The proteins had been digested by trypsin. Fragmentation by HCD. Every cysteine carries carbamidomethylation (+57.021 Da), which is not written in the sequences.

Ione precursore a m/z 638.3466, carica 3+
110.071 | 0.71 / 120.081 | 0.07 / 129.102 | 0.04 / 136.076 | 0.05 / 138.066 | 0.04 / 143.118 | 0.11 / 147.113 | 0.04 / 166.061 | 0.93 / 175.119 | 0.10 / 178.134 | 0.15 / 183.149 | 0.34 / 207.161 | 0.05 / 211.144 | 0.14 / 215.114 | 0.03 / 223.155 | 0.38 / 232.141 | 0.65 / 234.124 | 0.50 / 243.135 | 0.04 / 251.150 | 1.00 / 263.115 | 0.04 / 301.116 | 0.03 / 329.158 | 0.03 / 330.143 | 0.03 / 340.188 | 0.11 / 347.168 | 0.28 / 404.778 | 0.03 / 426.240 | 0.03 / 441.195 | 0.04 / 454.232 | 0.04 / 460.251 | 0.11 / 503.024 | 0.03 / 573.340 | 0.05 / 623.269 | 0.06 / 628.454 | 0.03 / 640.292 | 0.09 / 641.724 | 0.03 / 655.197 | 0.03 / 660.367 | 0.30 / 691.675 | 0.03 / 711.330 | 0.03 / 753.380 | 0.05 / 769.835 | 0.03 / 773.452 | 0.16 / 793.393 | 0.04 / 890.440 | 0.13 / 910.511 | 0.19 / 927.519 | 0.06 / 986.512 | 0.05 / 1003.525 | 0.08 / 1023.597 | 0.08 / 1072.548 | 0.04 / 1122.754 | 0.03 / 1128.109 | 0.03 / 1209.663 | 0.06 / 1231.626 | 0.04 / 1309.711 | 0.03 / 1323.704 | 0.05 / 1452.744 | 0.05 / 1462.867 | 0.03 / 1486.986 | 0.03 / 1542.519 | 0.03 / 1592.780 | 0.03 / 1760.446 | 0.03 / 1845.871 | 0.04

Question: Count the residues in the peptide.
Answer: 17 amino acid residues.

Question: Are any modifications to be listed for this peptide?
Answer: Yes. On the peptide: deamidation on N15.

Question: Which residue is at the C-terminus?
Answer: That is arginine (R).

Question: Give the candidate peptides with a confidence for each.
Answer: IHPLENGEIHISLIN[Deamidated]GR, probability 0.99

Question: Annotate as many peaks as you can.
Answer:
110.071	Imm-H
175.119	y1
183.149	internal PL-CO
211.144	internal PL
215.114	y2-NH3
223.155	a2
232.141	y2
243.135	internal LE
251.150	b2
301.116	internal ENG
329.158	y3-H2O
330.143	y3-NH3
340.188	internal PLE
347.168	y3
454.232	internal PLEN
460.251	y4
573.340	y5
640.292	internal PLENGE
660.367	y6
773.452	y7
890.440	b8
910.511	y8
1003.525	b9
1023.597	y9
1209.663	y11
1323.704	y12
1452.744	y13

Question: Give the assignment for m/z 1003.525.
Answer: m/z 1003.525 = b9; the first 9 residues (IHPLENGEI), charge 1+.

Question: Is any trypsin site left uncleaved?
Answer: Missed sites: 0.

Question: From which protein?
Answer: Laminin subunit alpha-2 (LAMA2, P24043), residues 206 to 222.

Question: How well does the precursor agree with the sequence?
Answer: The error is +0.7 ppm, given a calculated m/z of 638.3462.